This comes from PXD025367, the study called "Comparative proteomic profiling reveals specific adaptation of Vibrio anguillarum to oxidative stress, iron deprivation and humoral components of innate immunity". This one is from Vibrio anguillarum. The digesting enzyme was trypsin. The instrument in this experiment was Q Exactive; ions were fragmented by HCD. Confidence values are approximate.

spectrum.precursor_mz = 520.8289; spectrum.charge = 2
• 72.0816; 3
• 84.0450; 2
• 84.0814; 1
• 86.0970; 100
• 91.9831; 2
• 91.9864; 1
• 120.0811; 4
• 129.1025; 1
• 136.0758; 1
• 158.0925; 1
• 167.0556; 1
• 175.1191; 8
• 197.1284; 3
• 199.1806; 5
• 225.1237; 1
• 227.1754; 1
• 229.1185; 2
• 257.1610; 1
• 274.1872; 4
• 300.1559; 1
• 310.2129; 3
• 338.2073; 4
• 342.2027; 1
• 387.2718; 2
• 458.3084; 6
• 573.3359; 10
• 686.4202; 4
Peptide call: QLIIDAIVR [confident]
PTMs: none
Formula: C47H85N13O13
Precursor mass error: +4.1 ppm
Backbone bonds with an ion: 6 of 8
Protein match: Ribosome assembly RNA-binding protein YhbY (yhbY, A0A191W1R6)
Organism: Vibrio anguillarum
Measured neutral mass: 1039.643 Da
Labelled peaks:
86.10 → immonium L/I
573.34 → y5
175.12 → y1
458.31 → y4
199.18 → int LI-CO
338.21 → b3-NH3
274.19 → y2
686.42 → y6
72.08 → immonium V
387.27 → y3
229.12 → int ID
84.05 → immonium Q-NH3
257.16 → y2-NH3
300.16 → int IDA
158.09 → y1-NH3
225.12 → b2-NH3
342.20 → int IID
227.18 → int LI